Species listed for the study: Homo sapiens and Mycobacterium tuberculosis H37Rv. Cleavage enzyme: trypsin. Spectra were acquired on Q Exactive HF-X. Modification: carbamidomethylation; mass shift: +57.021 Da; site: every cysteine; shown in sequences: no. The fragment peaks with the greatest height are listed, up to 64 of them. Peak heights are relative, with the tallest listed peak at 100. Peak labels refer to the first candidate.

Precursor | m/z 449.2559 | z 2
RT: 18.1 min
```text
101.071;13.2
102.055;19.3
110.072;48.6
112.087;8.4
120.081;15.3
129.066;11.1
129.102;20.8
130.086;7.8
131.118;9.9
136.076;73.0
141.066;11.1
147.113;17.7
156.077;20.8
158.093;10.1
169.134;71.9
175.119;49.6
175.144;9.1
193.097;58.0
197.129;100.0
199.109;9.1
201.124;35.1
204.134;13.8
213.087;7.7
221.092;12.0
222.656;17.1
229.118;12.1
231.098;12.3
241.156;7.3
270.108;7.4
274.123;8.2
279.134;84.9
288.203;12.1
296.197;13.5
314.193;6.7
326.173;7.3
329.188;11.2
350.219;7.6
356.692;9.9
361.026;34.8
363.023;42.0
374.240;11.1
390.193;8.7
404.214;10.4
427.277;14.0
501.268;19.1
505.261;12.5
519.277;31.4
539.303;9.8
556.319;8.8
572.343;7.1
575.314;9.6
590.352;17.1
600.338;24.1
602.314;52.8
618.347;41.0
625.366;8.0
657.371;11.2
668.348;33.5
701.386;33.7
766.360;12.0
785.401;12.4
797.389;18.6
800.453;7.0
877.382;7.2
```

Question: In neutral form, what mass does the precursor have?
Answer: 896.497 Da, the result of (m/z minus 1.00728) times 2.

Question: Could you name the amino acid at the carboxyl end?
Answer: Lysine (K)

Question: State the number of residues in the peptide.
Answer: Peptide length = 9 residues.

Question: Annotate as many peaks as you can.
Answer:
* 102.06 = imm. E
* 129.10 = y1-H2O
* 130.09 = y1-NH3
* 147.11 = y1
* 169.13 = a2
* 197.13 = b2
* 204.13 = y2
* 296.20 = b3
* 404.21 = y4
* 505.26 = y5
* 602.31 = y6
* 701.39 = y7
* 800.45 = y8

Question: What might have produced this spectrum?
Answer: PVVPTAEGK
Estimated confidence: 99%

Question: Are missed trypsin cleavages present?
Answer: Zero missed sites.

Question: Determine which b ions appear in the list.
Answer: b2 and b3.

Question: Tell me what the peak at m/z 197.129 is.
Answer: The ion b2 gives the peak at m/z 197.129; it corresponds to the first 2 residues (PV), charge 1+.

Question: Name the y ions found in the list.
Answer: y1, y2, y4, y5, y6, y7 and y8.